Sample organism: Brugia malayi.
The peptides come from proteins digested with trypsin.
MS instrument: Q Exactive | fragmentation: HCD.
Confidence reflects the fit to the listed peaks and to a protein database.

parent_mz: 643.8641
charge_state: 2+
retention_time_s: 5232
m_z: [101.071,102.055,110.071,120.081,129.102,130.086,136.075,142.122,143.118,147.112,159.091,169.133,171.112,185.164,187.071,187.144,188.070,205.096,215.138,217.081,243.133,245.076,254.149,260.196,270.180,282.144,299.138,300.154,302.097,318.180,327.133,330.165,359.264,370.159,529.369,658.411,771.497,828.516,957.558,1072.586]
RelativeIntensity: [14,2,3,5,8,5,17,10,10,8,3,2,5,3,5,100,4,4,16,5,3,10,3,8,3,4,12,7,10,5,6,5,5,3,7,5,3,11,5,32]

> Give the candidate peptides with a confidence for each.
TIDEGLEGLVLK (0.99)

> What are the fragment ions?
| m/z | ion |
|---|---|
| 147.112 | y1 |
| 260.196 | y2 |
| 359.264 | y3 |
| 529.369 | y5 |
| 658.411 | y6 |
| 771.497 | y7 |
| 828.516 | y8 |
| 957.558 | y9 |
| 1072.586 | y10 |
| 215.138 | b2 |
| 330.165 | b3 |
| 129.102 | y1-H2O |
| 130.086 | y1-NH3 |
| 187.144 | a2 |
| 143.118 | int. GL-CO |
| 171.112 | int. GL |
| 187.071 | int. EG |
| 217.081 | int. DE-CO |
| 243.133 | int. LE |
| 245.076 | int. DE |
| 270.180 | int. GLV |
| 282.144 | int. EGL-H2O |
| 300.154 | int. EGL |
| 302.097 | int. DEG |
| 102.055 | E immonium |